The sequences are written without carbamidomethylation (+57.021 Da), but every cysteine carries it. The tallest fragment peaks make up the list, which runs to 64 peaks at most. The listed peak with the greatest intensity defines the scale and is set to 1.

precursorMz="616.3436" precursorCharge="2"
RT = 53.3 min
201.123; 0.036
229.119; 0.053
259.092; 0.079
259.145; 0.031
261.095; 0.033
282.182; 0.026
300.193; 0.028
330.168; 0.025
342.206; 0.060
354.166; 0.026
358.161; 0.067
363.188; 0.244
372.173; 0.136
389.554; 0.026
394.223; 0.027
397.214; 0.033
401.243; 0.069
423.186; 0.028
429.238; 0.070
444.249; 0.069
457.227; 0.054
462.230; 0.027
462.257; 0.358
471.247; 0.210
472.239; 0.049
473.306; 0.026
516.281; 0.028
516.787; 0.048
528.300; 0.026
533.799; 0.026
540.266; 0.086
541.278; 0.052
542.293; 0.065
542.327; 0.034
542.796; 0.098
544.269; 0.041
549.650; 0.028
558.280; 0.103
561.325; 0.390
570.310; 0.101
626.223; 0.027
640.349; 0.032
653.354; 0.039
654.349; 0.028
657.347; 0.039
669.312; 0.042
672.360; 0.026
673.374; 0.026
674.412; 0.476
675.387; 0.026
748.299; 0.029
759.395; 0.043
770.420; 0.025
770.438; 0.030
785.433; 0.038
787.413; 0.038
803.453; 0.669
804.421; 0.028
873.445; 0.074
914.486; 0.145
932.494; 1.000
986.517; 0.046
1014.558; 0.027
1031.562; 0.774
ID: SIVEEIVVSEK
P(correct): 99%
Modified residues: none; Monoisotopic mass: 1230.6707 Da; Matched intensity: 76%; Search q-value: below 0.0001; Observed mass: 1230.673 Da; Order not fixed by the main ion series: S1-I2, S9-K11
Ions assigned:
201.123  b2
229.119  int VE
259.092  int EE
282.182  b3-H2O
300.193  b3
342.206  int IVE
358.161  int VEE
363.188  y3
401.243  a4
429.238  b4
444.249  y4-H2O
462.257  y4
471.247  int IVEE
516.281  y9^2
540.266  b5-H2O
558.280  b5
561.325  y5
653.354  b6-H2O
674.412  y6
770.438  b7
785.433  y7-H2O
803.453  y7
914.486  y8-H2O
932.494  y8
1031.562  y9

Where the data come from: The sample under study is from Adineta vaga. Sample details: material: whole animal soluble protein extract. Cleaved with trypsin. The experiment used timsTOF Pro as its mass spectrometer.